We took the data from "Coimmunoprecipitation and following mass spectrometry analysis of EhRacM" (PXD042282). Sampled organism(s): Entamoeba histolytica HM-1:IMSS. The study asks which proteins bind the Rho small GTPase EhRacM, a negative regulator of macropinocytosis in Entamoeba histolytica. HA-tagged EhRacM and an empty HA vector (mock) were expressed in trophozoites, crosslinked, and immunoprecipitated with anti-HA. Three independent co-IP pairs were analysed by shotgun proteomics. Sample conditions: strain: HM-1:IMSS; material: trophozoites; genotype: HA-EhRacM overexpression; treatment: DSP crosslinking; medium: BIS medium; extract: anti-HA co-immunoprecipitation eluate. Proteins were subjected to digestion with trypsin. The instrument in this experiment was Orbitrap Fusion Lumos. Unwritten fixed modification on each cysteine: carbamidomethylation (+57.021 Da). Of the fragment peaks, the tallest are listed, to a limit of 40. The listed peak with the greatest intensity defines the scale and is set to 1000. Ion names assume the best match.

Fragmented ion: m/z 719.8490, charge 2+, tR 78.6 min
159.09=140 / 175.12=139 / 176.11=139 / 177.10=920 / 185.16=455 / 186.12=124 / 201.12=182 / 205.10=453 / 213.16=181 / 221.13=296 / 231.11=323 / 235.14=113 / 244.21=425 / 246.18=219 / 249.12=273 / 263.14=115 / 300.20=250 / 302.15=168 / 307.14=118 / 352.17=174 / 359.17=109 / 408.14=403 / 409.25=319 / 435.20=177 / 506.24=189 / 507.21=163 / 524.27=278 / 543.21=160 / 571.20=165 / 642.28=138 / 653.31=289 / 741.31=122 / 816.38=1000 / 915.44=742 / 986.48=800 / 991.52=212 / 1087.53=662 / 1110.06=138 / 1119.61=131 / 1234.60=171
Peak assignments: 177.10 (a2), 205.10 (b2), 221.13 (internal FT-CO), 231.11 (internal FT-H2O), 235.14 (internal VY-CO), 246.18 (y2), 249.12 (internal FT), 263.14 (internal VY), 352.17 (b3), 408.14 (internal YED), 409.25 (y3), 435.20 (b4-H2O), 506.24 (b5-H2O), 507.21 (internal VYED), 524.27 (y4), 571.20 (internal YEDY), 653.31 (y5), 816.38 (y6), 915.44 (y7), 986.48 (y8), 1087.53 (y9), 1234.60 (y10)
Call: GFFTAVYEDYVK
Posterior probability: 0.99
Modifications: none; Theoretical neutral mass: 1437.6816 Da; Error: +1.3 ppm; Matched intensity: 71%; Backbone bonds with an ion: 9 of 11; Organism: Entamoeba histolytica; Precursor neutral mass: 1437.683 Da; Residues the ladder does not order: G1-F2, V11-K12